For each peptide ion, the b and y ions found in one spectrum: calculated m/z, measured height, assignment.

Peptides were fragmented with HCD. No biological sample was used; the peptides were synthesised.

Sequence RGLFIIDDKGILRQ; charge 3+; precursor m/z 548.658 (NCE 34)
586.367 | 100 y5
587.366 | 76 b5
474.282 | 46 b4
415.248 | 28 y7^2+
815.477 | 27 b7
416.262 | 23 y3
357.735 | 21 y6^2+
930.504 | 17 b8
944.516 | 15 y8
714.462 | 12 y6
529.346 | 12 y4
700.450 | 11 b6
327.214 | 9 b3
829.489 | 8 y7
472.762 | 7 y8^2+
303.178 | 6 y2
558.314 | 6 b10^2+
147.076 | 5 y1
1057.600 | 4 y9
1058.599 | 2 b9
529.803 | 2 b9^2+
294.187 | 1 b5^2+
350.729 | 1 b6^2+
749.449 | 1 b13^2+
614.856 | 1 b11^2+
237.645 | 1 b4^2+
1115.621 | 1 b10
1170.684 | 1 y10
214.130 | 1 b2
659.380 | 1 y11^2+
265.176 | 1 y4^2+
1317.753 | 1 y11
671.398 | 1 b12^2+

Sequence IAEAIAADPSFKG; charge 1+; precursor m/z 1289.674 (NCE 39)
385.208 | 100 b4
185.128 | 97 b2
314.171 | 86 b3
535.287 | 80 y5
204.134 | 57 y2
351.203 | 31 y3
438.235 | 27 y4
792.389 | 5 y8
498.292 | 5 b5
650.314 | 4 y6
721.352 | 3 y7
569.329 | 3 b6

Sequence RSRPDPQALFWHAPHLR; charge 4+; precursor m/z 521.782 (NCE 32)
522.315 | 100 y4
306.664 | 74 b5^2+
584.815 | 23 b10^2+
593.352 | 23 y5
677.854 | 18 b11^2+
175.119 | 15 y1
730.411 | 9 y6
511.281 | 9 b9^2+
736.899 | 8 y12^2+
612.321 | 7 b5
497.925 | 6 b12^3+
261.661 | 6 y4^2+
365.709 | 5 y6^2+
288.203 | 4 y2
454.738 | 4 b8^2+
425.262 | 4 y3
614.329 | 3 y15^3+
746.384 | 3 b12^2+
497.294 | 3 b4
916.490 | 3 y7
624.343 | 3 y10^2+
1063.558 | 3 y8
419.220 | 3 b7^2+
1247.680 | 2 y10
562.295 | 2 y14^3+
213.135 | 1 y3^2+
688.373 | 1 y11^2+
459.251 | 1 y11^3+
709.374 | 1 b6
200.624 | 1 b3^2+
1176.642 | 1 y9
244.140 | 1 b2
244.142 | 1 y6^3+

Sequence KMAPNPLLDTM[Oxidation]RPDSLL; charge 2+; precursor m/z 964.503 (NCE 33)
331.180 | 100 b3
542.276 | 47 b5
799.416 | 38 y14^2+
948.482 | 34 y8
1063.509 | 32 y9
1386.730 | 32 y12
693.869 | 28 y12^2+
1176.593 | 22 y10
980.523 | 18 b9
834.935 | 17 y15^2+
798.897 | 17 b14^2+
544.298 | 16 y5
752.412 | 15 b7
260.143 | 14 b2
865.496 | 12 b8
700.399 | 11 y6
1289.677 | 7 y11
428.233 | 6 b4
847.434 | 6 y7
1597.825 | 5 y14
750.890 | 4 y13^2+
898.955 | 4 b16^2+
692.857 | 4 b12^2+
245.186 | 3 y2
1500.773 | 3 y13
639.328 | 3 b6
900.455 | 2 y16^2+
1081.571 | 2 b10
132.102 | 2 y1